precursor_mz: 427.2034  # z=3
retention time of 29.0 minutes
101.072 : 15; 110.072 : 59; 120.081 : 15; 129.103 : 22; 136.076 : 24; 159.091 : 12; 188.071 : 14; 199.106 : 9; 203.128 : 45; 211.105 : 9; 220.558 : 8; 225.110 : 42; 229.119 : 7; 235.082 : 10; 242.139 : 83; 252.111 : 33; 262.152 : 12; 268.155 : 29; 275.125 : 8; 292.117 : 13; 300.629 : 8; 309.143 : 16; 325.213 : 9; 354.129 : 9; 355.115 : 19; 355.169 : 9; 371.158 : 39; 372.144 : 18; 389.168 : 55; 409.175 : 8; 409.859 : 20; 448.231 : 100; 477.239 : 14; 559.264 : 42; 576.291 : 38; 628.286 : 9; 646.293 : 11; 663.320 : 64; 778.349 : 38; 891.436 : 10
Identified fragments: Imm-Q at 101.07, Imm-H at 110.07, Imm-W at 159.09, int(LD) at 229.12, b2-NH3+ at 235.08, b2+ at 252.11, int(HH) at 275.13, b5-NH3++ at 300.63, b5++ at 309.14, b3-H2O+ at 371.16, b3-NH3+ at 372.14, b3+ at 389.17, y3+ at 448.23, y4-NH3+ at 559.26, y4+ at 576.29, y5-NH3+ at 646.29, y5+ at 663.32, y6+ at 778.35, y7+ at 891.44
Leading candidate: NHHLDSQSRW [0.99]
Modifications: none | Formula: C54H78N20O17 | Intensity explained: 58% | Bond coverage: 6 of 9 | Organism: Homo sapiens

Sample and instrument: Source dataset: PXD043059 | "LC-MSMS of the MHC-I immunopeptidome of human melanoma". The sample was prepared from Homo sapiens. Conditions of this sample: extract: MHC class I immunoprecipitated peptides. No protease was used to prepare these peptides. Spectra were acquired on orbitrap.